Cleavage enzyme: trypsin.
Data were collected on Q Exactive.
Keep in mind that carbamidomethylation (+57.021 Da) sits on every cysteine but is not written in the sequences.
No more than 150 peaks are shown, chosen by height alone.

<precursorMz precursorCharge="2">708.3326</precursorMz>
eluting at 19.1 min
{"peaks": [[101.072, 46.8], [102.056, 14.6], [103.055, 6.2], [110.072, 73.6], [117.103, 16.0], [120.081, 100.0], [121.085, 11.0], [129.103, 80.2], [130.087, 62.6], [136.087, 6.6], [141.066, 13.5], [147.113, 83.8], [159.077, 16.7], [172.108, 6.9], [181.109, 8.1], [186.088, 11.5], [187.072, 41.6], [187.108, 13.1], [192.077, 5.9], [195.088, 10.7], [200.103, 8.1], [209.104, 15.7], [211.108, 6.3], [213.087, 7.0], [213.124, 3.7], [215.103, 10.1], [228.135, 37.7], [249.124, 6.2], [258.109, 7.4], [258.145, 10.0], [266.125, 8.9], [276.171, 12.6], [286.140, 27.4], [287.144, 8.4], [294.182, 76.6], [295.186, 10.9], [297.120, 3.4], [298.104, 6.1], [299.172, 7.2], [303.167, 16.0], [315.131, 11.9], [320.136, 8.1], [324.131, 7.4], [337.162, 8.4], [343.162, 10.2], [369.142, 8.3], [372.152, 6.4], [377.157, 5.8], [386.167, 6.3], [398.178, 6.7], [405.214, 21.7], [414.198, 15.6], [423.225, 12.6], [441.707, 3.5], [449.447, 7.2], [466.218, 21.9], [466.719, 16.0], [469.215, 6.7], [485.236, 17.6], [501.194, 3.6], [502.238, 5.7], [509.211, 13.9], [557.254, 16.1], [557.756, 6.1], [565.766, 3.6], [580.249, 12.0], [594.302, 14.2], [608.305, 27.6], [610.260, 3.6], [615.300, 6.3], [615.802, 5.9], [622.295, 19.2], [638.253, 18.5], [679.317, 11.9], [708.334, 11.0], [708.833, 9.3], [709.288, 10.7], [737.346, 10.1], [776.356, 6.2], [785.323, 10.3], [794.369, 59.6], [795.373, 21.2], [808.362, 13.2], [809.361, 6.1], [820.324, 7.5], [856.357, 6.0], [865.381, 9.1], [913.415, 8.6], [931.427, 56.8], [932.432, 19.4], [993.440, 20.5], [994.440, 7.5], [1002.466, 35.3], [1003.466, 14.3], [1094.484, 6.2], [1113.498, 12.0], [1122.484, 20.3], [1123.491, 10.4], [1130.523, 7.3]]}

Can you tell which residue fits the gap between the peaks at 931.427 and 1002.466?
The step is 71.039; alanine (A) has residue mass 71.037 and matches it.

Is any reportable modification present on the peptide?
No, none to report.

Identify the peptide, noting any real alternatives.
  ADVQAHGEGQEFK 0.99

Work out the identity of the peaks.
101.072 imm(Q) | 102.056 imm(E) | 110.072 imm(H) | 120.081 imm(F) | 121.085 imm(F) isotope | 129.103 y1-H2O+ | 130.087 y1-NH3+ | 147.113 y1+ | 159.077 a2+ | 172.108 internal QA-CO | 181.109 internal AH-CO | 186.088 internal GQ | 187.072 b2+ | 187.108 internal DV-CO | 195.088 internal HG | 200.103 internal QA | 209.104 internal AH | 215.103 internal DV | 228.135 internal VQ | 258.109 internal QE | 258.145 a3+ | 266.125 internal AHG | 276.171 y2-H2O+ | 286.140 b3+ | 287.144 b3+ isotope | 294.182 y2+ | 295.186 y2+ isotope | 297.120 internal EGQ-H2O | 299.172 internal VQA | 315.131 internal EGQ | 324.131 internal HGE | 337.162 internal QAH | 343.162 internal DVQ | 372.152 internal GEGQ | 405.214 y3-H2O+ | 414.198 b4+ | 423.225 y3+ | 466.218 y8++ | 466.719 y8++ isotope | 485.236 b5+ | 557.254 y10-NH3++ | 557.756 y10-NH3++ isotope | 565.766 y10++ | 594.302 a6+ | 608.305 y5+ | 615.300 y11++ | 615.802 y11++ isotope | 622.295 b6+ | 679.317 b7+ | 708.334 p++ | 708.833 p++ isotope | 737.346 y6+ | 776.356 y7-H2O+ | 794.369 y7+ | 795.373 y7+ isotope | 808.362 b8+ | 809.361 b8+ isotope | 865.381 b9+ | 913.415 y8-H2O+ | 931.427 y8+ | 932.432 y8+ isotope | 993.440 b10+ | 994.440 b10+ isotope | 1002.466 y9+ | 1003.466 y9+ isotope | 1094.484 a11+ | 1113.498 y10-NH3+ | 1122.484 b11+ | 1123.491 b11+ isotope | 1130.523 y10+

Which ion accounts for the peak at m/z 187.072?
mz=187.072; ion=b2+; description=the first 2 residues (AD), charge 1+

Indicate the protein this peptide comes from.
Inter-alpha-trypsin inhibitor heavy chain H1 (ITIH1, A0A9L0S1S1), residues 524 to 536.